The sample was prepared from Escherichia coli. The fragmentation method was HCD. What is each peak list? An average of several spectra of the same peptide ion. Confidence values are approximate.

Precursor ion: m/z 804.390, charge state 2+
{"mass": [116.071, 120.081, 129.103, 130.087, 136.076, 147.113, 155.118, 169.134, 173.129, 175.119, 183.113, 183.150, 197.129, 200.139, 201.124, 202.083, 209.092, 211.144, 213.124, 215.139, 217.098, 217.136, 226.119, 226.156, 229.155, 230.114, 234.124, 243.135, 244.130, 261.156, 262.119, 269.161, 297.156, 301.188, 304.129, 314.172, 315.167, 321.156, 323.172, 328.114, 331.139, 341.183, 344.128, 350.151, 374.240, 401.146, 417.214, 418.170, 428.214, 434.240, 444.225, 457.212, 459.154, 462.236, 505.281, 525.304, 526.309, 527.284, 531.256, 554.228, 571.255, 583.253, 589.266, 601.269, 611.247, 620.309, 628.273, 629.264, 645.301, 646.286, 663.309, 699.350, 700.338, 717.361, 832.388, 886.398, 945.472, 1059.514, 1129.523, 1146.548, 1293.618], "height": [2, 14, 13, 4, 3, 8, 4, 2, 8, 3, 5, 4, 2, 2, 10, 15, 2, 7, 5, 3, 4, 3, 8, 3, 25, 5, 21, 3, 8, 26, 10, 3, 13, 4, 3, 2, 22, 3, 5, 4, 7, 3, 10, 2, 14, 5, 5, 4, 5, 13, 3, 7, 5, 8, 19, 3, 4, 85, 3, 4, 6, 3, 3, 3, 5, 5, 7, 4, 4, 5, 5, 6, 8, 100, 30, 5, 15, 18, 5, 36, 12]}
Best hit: LSNFSNLDPDMLNK
Match probability: 0.99
Elemental formula: C69H110N18O24S | Monoisotopic mass: 1606.7661 Da | Share of listed intensity explained: 66% | Backbone bonds with an ion: 12 of 13 | Order taken from the database: L1-S2
Ion assignments: 120.081 = Imm-F, 129.103 = y(1)-H2O, 130.087 = y(1)-NH3, 147.113 = y(1), 173.129 = a(2), 183.113 = b(2)-H2O, 201.124 = b(2), 202.083 = SN internal, 234.124 = NF-CO internal, 244.130 = y(2)-NH3, 261.156 = y(2), 262.119 = NF internal, 297.156 = b(3)-H2O, 315.167 = b(3), 328.114 = DPD internal, 344.128 = PDM internal, 374.240 = y(3), 434.240 = a(4), 444.225 = b(4)-H2O, 457.212 = PDML internal, 459.154 = DPDM internal, 462.236 = b(4), 505.281 = y(4), 531.256 = b(5)-H2O, 571.255 = PDMLN internal, 620.309 = y(5), 645.301 = b(6)-H2O, 646.286 = b(6)-NH3, 663.309 = b(6), 699.350 = y(6)-H2O, 700.338 = y(6)-NH3, 717.361 = y(6), 832.388 = y(7), 945.472 = y(8), 1059.514 = y(9), 1129.523 = y(10)-NH3, 1146.548 = y(10), 1293.618 = y(11)